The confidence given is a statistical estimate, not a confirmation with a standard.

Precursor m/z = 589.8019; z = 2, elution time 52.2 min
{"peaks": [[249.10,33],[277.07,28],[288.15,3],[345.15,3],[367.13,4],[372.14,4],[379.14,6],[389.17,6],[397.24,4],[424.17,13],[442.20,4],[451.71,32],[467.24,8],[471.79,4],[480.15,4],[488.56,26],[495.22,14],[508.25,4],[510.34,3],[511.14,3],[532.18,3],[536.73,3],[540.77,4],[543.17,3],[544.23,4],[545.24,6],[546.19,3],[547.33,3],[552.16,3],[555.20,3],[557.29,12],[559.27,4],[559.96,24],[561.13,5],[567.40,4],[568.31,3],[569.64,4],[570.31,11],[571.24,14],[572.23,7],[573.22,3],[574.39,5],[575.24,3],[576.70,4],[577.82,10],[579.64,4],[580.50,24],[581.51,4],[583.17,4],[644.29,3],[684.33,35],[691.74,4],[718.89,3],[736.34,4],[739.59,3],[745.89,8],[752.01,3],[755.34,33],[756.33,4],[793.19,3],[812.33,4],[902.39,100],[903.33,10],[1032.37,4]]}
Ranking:
  YLFAGM[Oxidation]LGYK (0.99)
Theoretical neutral mass: 1177.5842 Da; Explained intensity: 55%; Cleavages seen: 8 of 9; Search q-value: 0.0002; Precursor neutral mass: 1177.589 Da; Residues whose order the peaks leave open: G8-Y9
Peak identities: 367.13 y3 +GYK, 480.15 y4 +L, 684.33 y6 +GM[Oxidation], 755.34 y7 +A, 902.39 y8 +F, 451.71 y8++, 508.25 y9++ +L, 277.07 b2 +YL, 424.17 b3 +F, 495.22 b4 +A, 552.16 b5 +G, 812.33 b7 +M[Oxidation]L, 1032.37 b9 +GY, 249.10 a2, 467.24 a4, 756.33 y7 13C, 903.33 y8 13C

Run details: The sample was obtained from Acidithiobacillus caldus. Recorded for this sample: strain: DSM 8584; genome: GCF_000175575.2; setting: axenic continuous culture, 38 °C; medium: Mackintosh basal salt medium with 5 mM potassium tetrathionate, pH 2.0. Cleavage enzyme: trypsin. Which instrument and fragmentation? LTQ Orbitrap Elite and CID. The fragment scans are low resolution (about ±0.5 m/z).